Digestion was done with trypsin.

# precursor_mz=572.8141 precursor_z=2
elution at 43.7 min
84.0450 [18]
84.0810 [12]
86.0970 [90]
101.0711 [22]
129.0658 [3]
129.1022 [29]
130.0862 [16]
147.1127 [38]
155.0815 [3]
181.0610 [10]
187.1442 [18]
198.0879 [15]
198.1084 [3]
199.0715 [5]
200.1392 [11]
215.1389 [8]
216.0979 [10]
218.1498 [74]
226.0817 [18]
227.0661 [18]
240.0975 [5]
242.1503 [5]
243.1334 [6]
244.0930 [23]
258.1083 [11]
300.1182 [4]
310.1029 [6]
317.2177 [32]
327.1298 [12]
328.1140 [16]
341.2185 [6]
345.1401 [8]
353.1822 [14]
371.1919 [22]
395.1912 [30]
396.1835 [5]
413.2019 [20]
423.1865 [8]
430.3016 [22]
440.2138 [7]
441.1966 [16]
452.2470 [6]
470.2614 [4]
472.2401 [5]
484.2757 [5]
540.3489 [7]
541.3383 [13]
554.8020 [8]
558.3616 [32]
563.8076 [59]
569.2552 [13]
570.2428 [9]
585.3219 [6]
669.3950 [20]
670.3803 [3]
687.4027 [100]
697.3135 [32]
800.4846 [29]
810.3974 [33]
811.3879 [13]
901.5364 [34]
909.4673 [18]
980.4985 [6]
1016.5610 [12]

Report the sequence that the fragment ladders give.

With a charge of 2+, the precursor at m/z 572.8141 amounts to 1143.614 Da as a neutral molecule.

y series from the C-terminal end, starting value H2O + H+ (19.018):
y1 147.1127: +128.0949 = K
y2 218.1498: +71.0371 = A
y3 317.2177: +99.0679 = V
y4 430.3016: +113.0839 = L/I
y5 558.3616: +128.0600 = Q
y6 687.4027: +129.0411 = E
y7 800.4846: +113.0819 = L/I
y8 901.5364: +101.0518 = T
y9 1016.5610: +115.0246 = D
Subtract the last y ion from the whole peptide (MH+): 128.06 = Q

b series, reading in from the N-terminus, initial value a proton (1.007):
b2 244.0930: +243.0857 = maybe D + Q, or E + N, or G + W; order not shown
b3 345.1401: +101.0471 = T

We match the spectrum to QDTLEQLVAK, calculated mass 1143.614 Da. These steps cannot tell L from I.

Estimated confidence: near certain
Fragment matches: 687.4027 y6; 86.0970 imm. L/I; 218.1498 y2; 563.8076 parent-18(2+); 147.1127 y1; 901.5364 y8; 810.3974 b7-18; 317.2177 y3; 697.3135 b6-18; 558.3616 y5; 800.4846 y7; 129.1022 y1-18; 244.0930 b2; 371.1919 internal-LEQ; 430.3016 y4; 101.0711 a1; 669.3950 y6-18; 227.0661 b2-17; 909.4673 b8-18; 226.0817 b2-18; 84.0450 imm. E-18; 187.1442 internal-TL-28; 328.1140 b3-17; 130.0862 y1-17; 441.1966 b4-17; 353.1822 internal-LEQ-18; 569.2552 b5-18; 811.3879 b7-17; 541.3383 y5-17; 327.1298 b3-18; 1016.5610 y9; 84.0810 imm. K-17; 258.1083 internal-EQ; 200.1392 y2-18; 216.0979 a2; 570.2428 b5-17; 215.1389 internal-TL; 345.1401 b3; 440.2138 b4-18; 980.4985 b9-18; 243.1334 internal-LE; 341.2185 internal-QLV; 472.2401 internal-TLEQ; 240.0975 internal-EQ-18; 242.1503 internal-QL; 484.2757 internal-LEQL; 470.2614 internal-EQLV; 670.3803 y6-17